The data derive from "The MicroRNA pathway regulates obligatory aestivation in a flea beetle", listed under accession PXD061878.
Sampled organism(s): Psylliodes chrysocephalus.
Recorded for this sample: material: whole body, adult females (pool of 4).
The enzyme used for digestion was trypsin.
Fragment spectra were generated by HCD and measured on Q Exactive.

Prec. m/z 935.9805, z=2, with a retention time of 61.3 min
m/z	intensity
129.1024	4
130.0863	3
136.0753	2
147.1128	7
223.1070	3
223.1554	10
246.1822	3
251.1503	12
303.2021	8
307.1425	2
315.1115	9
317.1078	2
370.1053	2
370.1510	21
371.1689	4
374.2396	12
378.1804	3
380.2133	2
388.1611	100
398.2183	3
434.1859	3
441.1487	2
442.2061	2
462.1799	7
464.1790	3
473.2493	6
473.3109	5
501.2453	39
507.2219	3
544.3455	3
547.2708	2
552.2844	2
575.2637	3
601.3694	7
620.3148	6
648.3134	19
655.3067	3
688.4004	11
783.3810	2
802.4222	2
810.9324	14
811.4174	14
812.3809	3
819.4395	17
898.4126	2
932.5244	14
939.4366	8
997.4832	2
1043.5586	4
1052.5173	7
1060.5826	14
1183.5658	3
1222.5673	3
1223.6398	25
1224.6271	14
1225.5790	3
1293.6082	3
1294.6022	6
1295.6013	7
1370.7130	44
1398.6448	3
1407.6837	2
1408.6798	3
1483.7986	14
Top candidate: SYHIFYQIMSGAVAGVK (prob. 99%)
Share of listed intensity explained: 80%
Cleavages seen: 15 of 16
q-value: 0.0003
Source protein: Myosin heavy chain, muscle (PSYICH_LOCUS1747, A0A9P0CBR1)
Location: 281-297
Residues the ladder does not order: S1-Y2
Identified fragments: {"129.1024": "y1-H2O", "130.0863": "y1-NH3", "136.0753": "Imm-Y", "147.1128": "y1", "223.1070": "a2", "223.1554": "HI-CO internal", "246.1822": "y2", "251.1503": "HI internal", "303.2021": "y3", "370.1510": "b3-H2O", "374.2396": "y4", "388.1611": "b3", "398.2183": "HIF internal", "473.2493": "a4", "473.3109": "y5", "501.2453": "b4", "544.3455": "y6", "552.2844": "IFYQ internal", "601.3694": "y7", "620.3148": "a5", "648.3134": "b5", "655.3067": "b11-H2O^2", "688.4004": "y8", "810.9324": "y15^2", "819.4395": "y9", "932.5244": "y10", "939.4366": "b7", "1043.5586": "y11-NH3", "1052.5173": "b8", "1060.5826": "y11", "1183.5658": "b9", "1223.6398": "y12", "1370.7130": "y13", "1398.6448": "b12", "1483.7986": "y14"}